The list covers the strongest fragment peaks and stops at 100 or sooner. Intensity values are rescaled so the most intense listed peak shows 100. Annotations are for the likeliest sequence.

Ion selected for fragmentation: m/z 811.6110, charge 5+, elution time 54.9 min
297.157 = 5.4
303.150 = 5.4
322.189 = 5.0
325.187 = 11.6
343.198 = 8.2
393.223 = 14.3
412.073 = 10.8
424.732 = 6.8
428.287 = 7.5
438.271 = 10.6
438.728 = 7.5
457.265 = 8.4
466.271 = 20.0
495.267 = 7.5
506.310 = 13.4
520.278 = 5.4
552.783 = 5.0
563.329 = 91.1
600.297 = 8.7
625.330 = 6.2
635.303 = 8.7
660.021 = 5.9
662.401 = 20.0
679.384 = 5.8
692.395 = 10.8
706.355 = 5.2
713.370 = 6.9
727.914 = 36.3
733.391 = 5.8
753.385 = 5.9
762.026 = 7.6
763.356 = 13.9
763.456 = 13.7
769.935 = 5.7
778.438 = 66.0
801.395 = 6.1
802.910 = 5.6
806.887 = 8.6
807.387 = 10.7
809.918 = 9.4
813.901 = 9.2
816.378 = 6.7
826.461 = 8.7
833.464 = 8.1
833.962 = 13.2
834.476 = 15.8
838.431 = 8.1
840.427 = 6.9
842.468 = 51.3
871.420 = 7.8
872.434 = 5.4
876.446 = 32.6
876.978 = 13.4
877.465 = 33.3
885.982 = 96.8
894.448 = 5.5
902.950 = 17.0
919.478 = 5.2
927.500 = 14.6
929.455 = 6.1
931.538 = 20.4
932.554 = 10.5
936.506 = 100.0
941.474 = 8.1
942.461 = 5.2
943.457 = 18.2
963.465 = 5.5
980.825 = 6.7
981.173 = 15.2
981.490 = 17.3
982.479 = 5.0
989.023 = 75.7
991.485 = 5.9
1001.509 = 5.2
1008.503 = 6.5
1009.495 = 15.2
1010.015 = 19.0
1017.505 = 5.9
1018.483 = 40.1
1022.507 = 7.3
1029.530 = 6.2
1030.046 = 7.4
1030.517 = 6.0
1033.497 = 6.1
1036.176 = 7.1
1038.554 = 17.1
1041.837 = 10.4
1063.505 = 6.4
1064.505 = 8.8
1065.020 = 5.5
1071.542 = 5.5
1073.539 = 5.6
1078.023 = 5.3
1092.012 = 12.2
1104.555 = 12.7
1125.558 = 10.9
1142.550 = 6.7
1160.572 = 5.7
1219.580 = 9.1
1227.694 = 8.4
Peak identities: 297.16 internal PQA, 322.19 y2, 393.22 y3, 438.73 b7++, 457.27 y9-H2O++, 466.27 y9++, 495.27 b8++, 506.31 y4, 520.28 b4, 552.78 b9++, 563.33 y5, 635.30 b5, 662.40 y6, 692.40 y13++, 727.91 y14++, 753.39 b13++, 762.03 b20+++, 763.36 b6, 763.46 y7, 769.94 y15-NH3++, 778.44 y15++, 801.40 b14-NH3++, 809.92 b14++, 833.46 y16-H2O++, 833.96 y16-NH3++, 834.48 y8, 838.43 b15++, 842.47 y16++, 876.45 b7, 876.98 y17-H2O++, 877.47 y17-NH3++, 885.98 y17++, 894.45 b16-NH3++, 902.95 b16++, 927.50 y18-H2O++, 931.54 y9, 936.51 y18++, 1018.48 b18++, 1022.51 y29+++, 1030.05 y20-NH3++, 1038.55 y20++, 1041.84 b28+++, 1092.01 b19++, 1104.56 b9, 1125.56 y21++, 1142.55 b20++, 1219.58 b10, 1227.69 y12
Interpretation: LYKDDQLLDDGKTLGEC[Propionamide]GFTSQTARPQAPATVGLAFR, very strong, 99%
PTMs: propionamide on C17
Formula: C177H281N49O58S
Calculated monoisotopic mass: 4053.0266 Da
Precursor error: -2.0 ppm
Backbone bonds with an ion: 28 of 36
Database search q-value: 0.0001
Protein: Elongin-B (Elob, P62869)
Organism: Mus musculus
Observed mass: 4053.019 Da
Order not shown by the fragments: L1-D4, G11-T13, P26-A28, F36-R37

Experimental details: The sample comes from Mus musculus. NIH-3T3 cells expressing LAP-tagged ARHGAP36 (24 h post-transduction) lysed; anti-GFP capture, PreScission elution, S-protein agarose purification; on-bead DTT/acrylamide reduction-alkylation and Trypsin/LysC digestion; nanoLC-MS/MS (Q Exactive HF-X or Orbitrap Fusion), Byonic search, spectral counting. Conditions of this sample: strain: NIH-3T3; material: fibroblast cells; treatment: retroviral transduction of ARHGAP36-LAP; time: 24 hours after transduction; medium: DMEM with 10% calf serum; extract: LAP tandem affinity purification (anti-GFP and S-protein beads), on-bead digest. Digestion enzyme: trypsin.